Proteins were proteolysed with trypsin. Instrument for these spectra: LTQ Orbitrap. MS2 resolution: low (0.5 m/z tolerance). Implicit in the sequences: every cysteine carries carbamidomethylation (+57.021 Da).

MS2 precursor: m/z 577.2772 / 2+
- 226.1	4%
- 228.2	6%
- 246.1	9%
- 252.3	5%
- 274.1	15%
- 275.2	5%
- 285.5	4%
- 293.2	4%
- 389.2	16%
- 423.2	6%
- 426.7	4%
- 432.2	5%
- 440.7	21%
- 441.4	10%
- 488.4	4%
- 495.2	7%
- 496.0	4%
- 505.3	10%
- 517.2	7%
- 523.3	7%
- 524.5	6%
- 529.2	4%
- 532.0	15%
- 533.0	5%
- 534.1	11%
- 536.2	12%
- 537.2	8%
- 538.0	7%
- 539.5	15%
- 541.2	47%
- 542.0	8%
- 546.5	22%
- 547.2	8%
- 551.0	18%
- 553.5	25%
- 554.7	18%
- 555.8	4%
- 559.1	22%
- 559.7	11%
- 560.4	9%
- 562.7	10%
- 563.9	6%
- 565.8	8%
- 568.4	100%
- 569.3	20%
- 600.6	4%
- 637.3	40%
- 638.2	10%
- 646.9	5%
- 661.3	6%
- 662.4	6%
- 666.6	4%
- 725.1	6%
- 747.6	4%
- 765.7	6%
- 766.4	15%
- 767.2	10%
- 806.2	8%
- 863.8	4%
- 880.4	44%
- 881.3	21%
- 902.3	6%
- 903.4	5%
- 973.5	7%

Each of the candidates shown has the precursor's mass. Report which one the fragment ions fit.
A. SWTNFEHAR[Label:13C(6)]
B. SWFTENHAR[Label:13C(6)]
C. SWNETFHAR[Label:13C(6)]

C = SWNETFHAR[Label:13C(6)]. b and y ions matched: 9 for A, 9 for B and 13 for C.

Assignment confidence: very high, 99%
Matched peaks: 246.1 = a2 | 252.3 = y2 | 274.1 = b2 | 389.2 = y3 | 440.7 = y7++ | 517.2 = b4 | 536.2 = y4 | 568.4 = precursor-H2O++ | 637.3 = y5 | 638.2 = y5 isotope | 766.4 = y6 | 880.4 = y7 | 881.3 = y7 isotope | 902.3 = b7 | 973.5 = b8